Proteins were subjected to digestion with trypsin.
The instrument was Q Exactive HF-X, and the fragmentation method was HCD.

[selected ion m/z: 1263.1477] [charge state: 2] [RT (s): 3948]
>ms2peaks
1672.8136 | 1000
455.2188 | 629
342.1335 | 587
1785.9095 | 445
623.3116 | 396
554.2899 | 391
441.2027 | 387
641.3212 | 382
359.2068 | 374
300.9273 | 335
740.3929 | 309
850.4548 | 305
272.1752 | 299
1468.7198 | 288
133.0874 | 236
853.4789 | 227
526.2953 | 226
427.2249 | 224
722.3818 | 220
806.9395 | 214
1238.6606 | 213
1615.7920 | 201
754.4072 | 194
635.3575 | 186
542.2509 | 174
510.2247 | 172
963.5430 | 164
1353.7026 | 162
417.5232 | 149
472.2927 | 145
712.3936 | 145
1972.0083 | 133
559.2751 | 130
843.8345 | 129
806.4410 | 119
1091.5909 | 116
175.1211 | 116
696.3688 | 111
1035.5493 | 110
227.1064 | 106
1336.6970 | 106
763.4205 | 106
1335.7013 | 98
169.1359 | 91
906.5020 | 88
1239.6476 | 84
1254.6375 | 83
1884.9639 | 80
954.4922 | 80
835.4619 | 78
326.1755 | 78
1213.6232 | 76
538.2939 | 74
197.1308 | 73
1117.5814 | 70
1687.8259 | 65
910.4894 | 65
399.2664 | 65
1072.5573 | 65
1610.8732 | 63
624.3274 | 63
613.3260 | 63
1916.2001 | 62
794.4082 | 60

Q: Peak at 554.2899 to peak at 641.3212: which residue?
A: The separation is 87.0313, consistent with serine (S) at residue mass 87.0320.

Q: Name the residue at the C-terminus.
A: Arginine (R)

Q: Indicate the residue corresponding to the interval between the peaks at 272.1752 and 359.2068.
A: A difference of 87.0316 is observed; it matches serine (S), residue mass 87.0320.

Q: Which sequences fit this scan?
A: VPEDISVIGFDDFQLSQYLSPR
Certainty: 0.99

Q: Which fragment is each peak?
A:
169.14  a2
175.12  y1
197.13  b2
227.11  int PE
272.18  y2
326.18  b3
342.13  int PED
359.21  y3
441.20  b4
455.22  int PEDI
472.29  y4
526.30  a5
542.25  int PEDIS
554.29  b5
613.33  a6
623.31  b6-H2O
635.36  y5
641.32  b6
712.39  a7
722.38  b7-H2O
740.39  b7
763.42  y6
835.46  b8-H2O
850.45  y7
853.48  b8
910.49  b9
963.54  y8
1091.59  y9
1213.62  y21++
1238.66  y10
1254.64  parent-NH3++
1335.70  y11-H2O
1336.70  y11-H2O 13C
1353.70  y11
1468.72  y12
1615.79  y13
1672.81  y14
1785.91  y15
1884.96  y16
1972.01  y17

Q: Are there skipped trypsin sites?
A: None present.

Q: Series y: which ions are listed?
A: y1, y2, y3, y4, y5, y6, y7, y8, y9, y10, y11, y12, y13, y14, y15, y16, y17 and y21.

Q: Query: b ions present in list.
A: b2, b3, b4, b5, b6, b7, b8 and b9.

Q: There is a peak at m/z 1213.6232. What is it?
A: You are looking at y21++ at m/z 1213.6232, which corresponds to the last 21 residues (PEDISVIGFDDFQLSQYLSPR), charge 2+.